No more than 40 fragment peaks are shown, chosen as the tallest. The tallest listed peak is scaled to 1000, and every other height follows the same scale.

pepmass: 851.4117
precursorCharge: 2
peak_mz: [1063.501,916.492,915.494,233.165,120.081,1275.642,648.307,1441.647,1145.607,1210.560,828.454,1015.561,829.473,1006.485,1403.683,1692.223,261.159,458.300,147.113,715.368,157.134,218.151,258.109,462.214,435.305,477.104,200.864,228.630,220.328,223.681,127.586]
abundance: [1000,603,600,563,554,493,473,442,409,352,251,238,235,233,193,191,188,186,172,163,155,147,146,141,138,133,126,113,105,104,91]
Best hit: IFSGSFGGSTLWEN[+0.9840]AK, 0.98
PTMs: deamidation on N14; Molecular formula: C78H112N18O25; Monoisotopic mass: 1700.8046 Da; Matched intensity: 48%; Cleavages seen: 8 of 15; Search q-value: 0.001; Organism: Trichoplusia ni; Measured neutral mass: 1700.809 Da; Residues the ladder does not order: I1-F2, S3-S5, G8-L11, E13-N14
Annotation: 1063.50 y10, 233.17 a2, 120.08 imm. F, 648.31 y5, 1441.65 y14, 1210.56 y11, 1006.49 y9, 261.16 b2, 147.11 y1, 218.15 y2, 462.21 y4

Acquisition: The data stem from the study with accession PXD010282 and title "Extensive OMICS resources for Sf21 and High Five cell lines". The study covers Spodoptera frugiperda and Trichoplusia ni. Experimental condition: strain: High Five; material: cells; extract: tryptic peptides, high pH reversed-phase prefractionated; method: MaxQuant Andromeda peak list, HCD FTMS. Proteolysis: trypsin. The peak lists were processed by MaxQuant, which moves fragments of known charge to their 1+ m/z.